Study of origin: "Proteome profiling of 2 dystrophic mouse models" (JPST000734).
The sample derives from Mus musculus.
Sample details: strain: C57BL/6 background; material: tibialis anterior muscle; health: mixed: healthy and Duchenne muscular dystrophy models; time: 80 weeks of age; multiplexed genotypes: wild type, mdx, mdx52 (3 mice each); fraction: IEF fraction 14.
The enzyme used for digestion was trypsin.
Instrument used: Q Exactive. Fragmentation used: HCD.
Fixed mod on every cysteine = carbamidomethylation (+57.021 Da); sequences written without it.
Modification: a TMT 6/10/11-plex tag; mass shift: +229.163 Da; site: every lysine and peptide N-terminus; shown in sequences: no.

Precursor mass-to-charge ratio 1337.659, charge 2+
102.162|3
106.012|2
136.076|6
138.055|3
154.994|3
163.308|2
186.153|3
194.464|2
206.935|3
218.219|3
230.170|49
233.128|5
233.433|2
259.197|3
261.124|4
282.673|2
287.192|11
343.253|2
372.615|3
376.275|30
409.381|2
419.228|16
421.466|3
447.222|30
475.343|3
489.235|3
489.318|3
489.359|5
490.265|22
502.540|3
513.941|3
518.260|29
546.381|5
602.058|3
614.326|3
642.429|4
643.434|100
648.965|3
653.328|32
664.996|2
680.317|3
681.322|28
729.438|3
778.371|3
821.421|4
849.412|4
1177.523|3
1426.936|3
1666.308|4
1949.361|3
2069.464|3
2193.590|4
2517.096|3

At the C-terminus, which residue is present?
The residue is lysine (K).

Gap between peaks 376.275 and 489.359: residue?
The match is leucine or isoleucine (L/I): gap 113.084, residue mass 113.084.

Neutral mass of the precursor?
2673.303 Da, where the mass equals 2 times (m/z − 1.00728).

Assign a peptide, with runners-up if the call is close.
#1 GCAYPAPYLDEYGETDPGLK [99%]

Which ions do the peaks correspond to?
643.434: y4, 230.170: whole tag, 653.328: a4, 376.275: y1, 447.222: b2, 518.260: b3, 681.322: b4, 490.265: a3, 419.228: a2, 287.192: b1, 136.076: Imm-Y, 233.128: internal-YP-CO, 489.359: y2, 546.381: y3, 849.412: b6, 261.124: internal-YP, 821.421: a6, 778.371: b5, 259.197: a1, 489.235: internal-PYLD